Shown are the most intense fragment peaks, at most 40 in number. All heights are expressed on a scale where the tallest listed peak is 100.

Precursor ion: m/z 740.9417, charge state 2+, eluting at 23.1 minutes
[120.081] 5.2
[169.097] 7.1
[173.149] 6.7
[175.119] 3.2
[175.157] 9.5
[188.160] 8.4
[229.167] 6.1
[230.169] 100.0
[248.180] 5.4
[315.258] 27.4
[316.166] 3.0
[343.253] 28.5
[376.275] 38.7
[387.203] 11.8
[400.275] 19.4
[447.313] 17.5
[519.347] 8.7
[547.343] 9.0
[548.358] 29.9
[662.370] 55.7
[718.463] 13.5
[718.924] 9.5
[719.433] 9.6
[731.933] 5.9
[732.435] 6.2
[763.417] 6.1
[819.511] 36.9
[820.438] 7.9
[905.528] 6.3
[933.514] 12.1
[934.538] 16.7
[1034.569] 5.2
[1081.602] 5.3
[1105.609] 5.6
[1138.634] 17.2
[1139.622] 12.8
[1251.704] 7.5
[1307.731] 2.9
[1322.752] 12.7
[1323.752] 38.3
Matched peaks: 120.081 [imm(F)]; 230.169 [whole tag]; 315.258 [a1]; 343.253 [b1]; 376.275 [y1]; 400.275 [b2]; 447.313 [y2]; 519.347 [a3]; 547.343 [b3]; 548.358 [y3]; 662.370 [b4]; 718.463 [y5]; 731.933 [prec-H2O^2+]; 732.435 [prec-H2O^2+ isotope]; 763.417 [b5]; 819.511 [y6]; 820.438 [b6]; 905.528 [a7]; 933.514 [b7]; 934.538 [y7]; 1034.569 [b8]; 1081.602 [y8]; 1105.609 [b9]; 1138.634 [y9]
What it could be:
  (tmt)-LGFDTGITAK(tmt): 99%
Calculated mass: 1479.8703 Da; Precursor mass error: -1.0 ppm; Explained intensity: 76%; Bond coverage: 9 of 9; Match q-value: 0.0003; Protein: Leucine--tRNA ligase (leuS, A0A3T1CFA5); Residues: 300-309; Taxon: Qipengyuania flava; Measured neutral mass: 1479.869 Da

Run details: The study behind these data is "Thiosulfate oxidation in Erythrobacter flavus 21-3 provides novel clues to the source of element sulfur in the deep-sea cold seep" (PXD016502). The sample analysed here came from Qipengyuania flava. Sample details: strain: 21-3; genome: CP032228; material: cells; genotype: wild type; medium: 2216E marine broth in artificial seawater. Cleaved with trypsin. Mass spectrometer: Q Exactive Plus. Fragmentation method: HCD.